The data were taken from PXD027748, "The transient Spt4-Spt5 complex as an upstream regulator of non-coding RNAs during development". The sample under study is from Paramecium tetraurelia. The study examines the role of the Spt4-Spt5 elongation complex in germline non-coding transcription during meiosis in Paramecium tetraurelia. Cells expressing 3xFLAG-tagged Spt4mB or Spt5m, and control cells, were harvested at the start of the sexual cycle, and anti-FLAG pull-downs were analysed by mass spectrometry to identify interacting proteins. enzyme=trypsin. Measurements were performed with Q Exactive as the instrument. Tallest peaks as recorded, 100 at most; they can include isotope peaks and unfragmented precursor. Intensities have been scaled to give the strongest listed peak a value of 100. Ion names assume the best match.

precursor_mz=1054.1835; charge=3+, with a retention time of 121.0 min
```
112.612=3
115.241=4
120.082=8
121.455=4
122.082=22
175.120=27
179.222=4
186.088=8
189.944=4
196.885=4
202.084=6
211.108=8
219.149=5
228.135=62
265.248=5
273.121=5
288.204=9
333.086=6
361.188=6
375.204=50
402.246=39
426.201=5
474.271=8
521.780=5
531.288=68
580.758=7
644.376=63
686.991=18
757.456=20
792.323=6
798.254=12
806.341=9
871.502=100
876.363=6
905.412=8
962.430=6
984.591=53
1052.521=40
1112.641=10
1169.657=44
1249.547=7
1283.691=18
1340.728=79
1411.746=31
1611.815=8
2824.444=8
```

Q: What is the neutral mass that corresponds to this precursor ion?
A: First m/z − 1.00728, then × 3: 3159.529 Da.

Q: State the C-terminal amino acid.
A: Arginine (R).

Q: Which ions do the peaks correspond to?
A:
175.120: y1
288.204: y2
402.246: y3
531.288: y4
644.376: y5
757.456: y6
871.502: y7
984.591: y8
1112.641: y9
1169.657: y10
1283.691: y11
1340.728: y12
1411.746: y13
228.135: b2
375.204: b3
474.271: b4
806.341: b7
905.412: b8
962.430: b9
1249.547: b12
211.108: b2-NH3
186.088: int(NA)
202.084: int(SN)
273.121: int(ASN)
333.086: int(NDC)
361.188: int(NFV)
120.082: F immonium

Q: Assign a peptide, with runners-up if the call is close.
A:
1. INFVNDCVGSEAVEASNAGNGQINLLENLR | 0.99

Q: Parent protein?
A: Phosphoglycerate kinase (IBLD0013, Q3SE99), residues 93 to 122; number of other genes with the same peptide: 2.

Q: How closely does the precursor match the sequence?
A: That is an error of +1.0 ppm, since the calculated m/z is 1054.1824.

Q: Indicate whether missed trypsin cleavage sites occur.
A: Count: 0.